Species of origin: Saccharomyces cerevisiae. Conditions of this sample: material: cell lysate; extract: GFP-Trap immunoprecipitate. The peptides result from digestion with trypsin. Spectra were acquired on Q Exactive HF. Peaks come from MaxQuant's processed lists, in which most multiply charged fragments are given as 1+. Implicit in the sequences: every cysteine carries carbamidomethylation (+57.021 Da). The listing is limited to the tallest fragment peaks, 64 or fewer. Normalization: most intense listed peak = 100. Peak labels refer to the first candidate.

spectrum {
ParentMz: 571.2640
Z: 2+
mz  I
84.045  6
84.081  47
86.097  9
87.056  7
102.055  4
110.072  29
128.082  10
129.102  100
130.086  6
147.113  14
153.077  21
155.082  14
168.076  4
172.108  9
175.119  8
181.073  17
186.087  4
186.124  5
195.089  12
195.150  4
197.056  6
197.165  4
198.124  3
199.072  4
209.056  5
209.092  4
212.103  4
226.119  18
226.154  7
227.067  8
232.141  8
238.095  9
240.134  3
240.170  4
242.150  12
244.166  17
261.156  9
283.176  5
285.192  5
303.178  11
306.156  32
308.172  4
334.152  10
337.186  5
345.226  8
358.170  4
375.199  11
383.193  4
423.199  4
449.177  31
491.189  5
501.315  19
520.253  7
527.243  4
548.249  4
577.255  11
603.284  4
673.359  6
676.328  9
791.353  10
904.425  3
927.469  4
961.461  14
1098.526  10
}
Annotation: 129.102 (y1-H2O), 84.081 (Imm-K-NH3), 110.072 (Imm-H), 153.077 (a1), 181.073 (b1), 147.113 (y1), 961.461 (y9), 577.255 (y5), 375.199 (y3), 791.353 (y7), 676.328 (y6), 238.095 (b2), 261.156 (y2), 86.097 (Imm-L/I), 87.056 (Imm-N), 130.086 (y1-NH3), 358.170 (y3-NH3)
Rank 1: (carb)-HGIDVSDNNK, probable
PTMs: carbamylation on the N-terminus
Calculated mass: 1140.5160 Da
Precursor error: -2.2 ppm
Bonds covered: 8 of 9
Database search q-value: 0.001
From protein: Endoplasmic reticulum chaperone BiP (KAR2, P16474)
Residues: 294-303
Measured neutral mass: 1140.513 Da
Order taken from the database: S6-D7